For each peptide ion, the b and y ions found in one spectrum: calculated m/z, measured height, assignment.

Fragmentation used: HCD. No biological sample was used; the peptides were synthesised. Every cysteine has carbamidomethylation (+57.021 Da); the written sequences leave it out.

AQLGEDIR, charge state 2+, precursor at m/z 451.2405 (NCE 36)
288.203 100 (y2+)
702.378 44 (y6+)
200.103 38 (b2+)
589.294 31 (y5+)
175.119 19 (y1+)
403.230 7 (y3+)
532.273 2 (y4+)
313.187 1 (b3+)
830.437 1 (y7+)

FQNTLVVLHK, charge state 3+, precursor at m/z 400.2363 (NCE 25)
496.324 100 (y4+)
595.393 83 (y5+)
491.225 61 (b4+)
397.256 46 (y3+)
284.172 41 (y2+)
276.134 31 (b2+)
604.309 18 (b5+)
462.287 15 (y8++)
298.200 15 (y5++)
248.666 15 (y4++)
390.177 11 (b3+)
708.477 10 (y6+)
526.317 8 (y9++)
147.113 6 (y1+)
703.377 4 (b6+)
405.266 4 (y7++)
354.742 2 (y6++)
809.524 2 (y7+)
199.132 2 (y3++)
802.446 1 (b7+)
923.567 1 (y8+)

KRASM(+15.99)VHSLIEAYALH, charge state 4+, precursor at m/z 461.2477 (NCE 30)
156.077 100 (y1+)
513.779 71 (b9++)
570.321 48 (b10++)
457.237 48 (b8++)
634.843 41 (b11++)
503.261 39 (y4+)
340.198 38 (y3+)
269.161 31 (y2+)
574.298 28 (y5+)
413.721 18 (b7++)
670.361 16 (b12++)
703.341 14 (y6+)
626.838 12 (y11++)
252.134 12 (y4++)
342.855 7 (b9+++)
305.161 4 (b8+++)
423.564 3 (b11+++)
287.653 3 (y5++)
689.376 3 (b6+)
385.205 2 (y10+++)
380.550 2 (b10+++)
816.425 1 (y7+)
447.243 1 (b12+++)

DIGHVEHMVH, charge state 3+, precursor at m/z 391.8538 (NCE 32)
156.077 100 (y1+)
473.222 11 (y8++)
255.145 11 (y2+)
751.356 8 (y6+)
523.245 5 (y4+)
386.186 5 (y3+)
423.199 4 (b4+)
229.118 4 (b2+)
444.711 3 (y7++)
652.287 3 (y5+)
376.181 2 (y6++)
262.126 2 (y4++)

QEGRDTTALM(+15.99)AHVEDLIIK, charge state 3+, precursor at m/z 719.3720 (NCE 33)
835.876 100 (b15++)
147.113 87 (y1+)
892.418 81 (b16++)
260.197 72 (y2+)
948.960 38 (b17++)
730.435 37 (y6+)
829.503 26 (y7+)
966.562 24 (y8+)
664.307 22 (b12++)
713.841 21 (b13++)
972.474 20 (b9+)
859.390 19 (b8+)
560.259 11 (b10++)
1190.547 11 (b11+)
778.362 11 (b14++)
486.365 10 (y4+)
1037.599 10 (y9+)
483.785 10 (y8++)
430.199 6 (b8++)
486.741 6 (b9++)

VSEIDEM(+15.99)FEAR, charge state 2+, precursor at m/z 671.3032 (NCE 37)
913.372 100 (y7+)
246.156 89 (y2+)
522.267 53 (y4+)
175.119 47 (y1+)
187.108 47 (b2+)
798.345 42 (y6+)
1026.456 38 (y8+)
669.302 29 (y5+)
375.199 26 (y3+)
316.150 25 (b3+)
1242.531 15 (y10+)
1155.499 11 (y9+)
513.732 2 (y8++)
820.339 2 (b7+)

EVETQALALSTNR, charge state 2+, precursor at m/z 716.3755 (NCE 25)
661.363 100 (y6+)
845.484 74 (y8+)
477.242 71 (y4+)
774.447 69 (y7+)
590.326 57 (y5+)
1074.590 37 (y10+)
973.543 35 (y9+)
1203.633 24 (y11+)
229.118 22 (b2+)
658.304 21 (b6+)
390.210 14 (y3+)
358.161 14 (b3+)
842.425 13 (b8+)
955.509 9 (b9+)
771.388 9 (b7+)
587.267 9 (b5+)
537.799 8 (y10++)
459.209 7 (b4+)
602.320 5 (y11++)
289.162 5 (y2+)
175.119 4 (y1+)
487.275 4 (y9++)
1042.542 2 (b10+)

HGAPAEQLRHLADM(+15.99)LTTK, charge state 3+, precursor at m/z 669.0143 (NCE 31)
870.459 100 (y15++)
195.088 94 (b2+)
266.125 90 (b3+)
934.488 75 (y17++)
698.858 50 (b13++)
248.160 44 (y2+)
147.113 42 (y1+)
905.978 26 (y16++)
609.328 25 (y5+)
349.208 23 (y3+)
772.375 23 (b14++)
641.344 20 (b12++)
828.917 15 (b15++)
462.292 7 (y4+)
480.754 5 (b9++)

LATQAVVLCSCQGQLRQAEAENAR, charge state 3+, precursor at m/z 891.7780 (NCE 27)
1045.497 100 (y18++)
1095.031 71 (y19++)
995.963 64 (y17++)
939.421 62 (y16++)
1130.550 42 (y20++)
859.405 20 (y15++)
485.272 16 (b5+)
1194.579 12 (y21++)
584.340 10 (b6+)
185.128 9 (b2+)
286.176 8 (b3+)
175.119 7 (y1+)
414.235 6 (b4+)
815.889 5 (y14++)
735.874 5 (y13++)

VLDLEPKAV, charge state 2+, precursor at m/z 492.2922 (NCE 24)
771.425 100 (y7+)
213.160 41 (b2+)
414.271 36 (y4+)
328.187 19 (b3+)
656.398 17 (y6+)
884.509 17 (y8+)
543.314 12 (y5+)
570.313 6 (b5+)
866.498 5 (b8+)
442.758 5 (y8++)
441.271 4 (b4+)
189.123 3 (y2+)
118.086 3 (y1+)
317.218 1 (y3+)

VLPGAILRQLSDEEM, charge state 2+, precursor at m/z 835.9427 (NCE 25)
729.867 100 (y13++)
1458.726 8 (y13+)
1061.683 7 (b10+)
213.160 7 (b2+)
610.202 4 (y5+)
1120.530 4 (y9+)
279.101 3 (y2+)
1007.446 3 (y8+)
150.058 3 (y1+)
761.417 3 (b14++)
786.409 3 (y14++)
1148.715 2 (b11+)
1392.785 2 (b13+)
1233.614 2 (y10+)
696.896 2 (b13++)
551.355 2 (b6+)
438.271 2 (b5+)
1263.742 2 (b12+)
820.540 2 (b8+)
1361.673 1 (y12+)
408.144 1 (y3+)
948.599 1 (b9+)
523.170 1 (y4+)
1304.651 1 (y11+)
851.345 1 (y7+)
664.439 1 (b7+)
723.287 1 (y6+)
632.375 1 (b12++)
1521.827 1 (b14+)
367.234 1 (b4+)

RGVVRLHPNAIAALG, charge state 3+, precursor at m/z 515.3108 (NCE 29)
678.405 100 (b13++)
642.886 41 (b12++)
515.319 24 (y6+)
550.825 15 (b10++)
607.367 14 (b11++)
189.123 12 (y2+)
331.198 2 (y4+)
409.759 2 (b7++)
260.160 1 (y3+)
734.947 1 (b14++)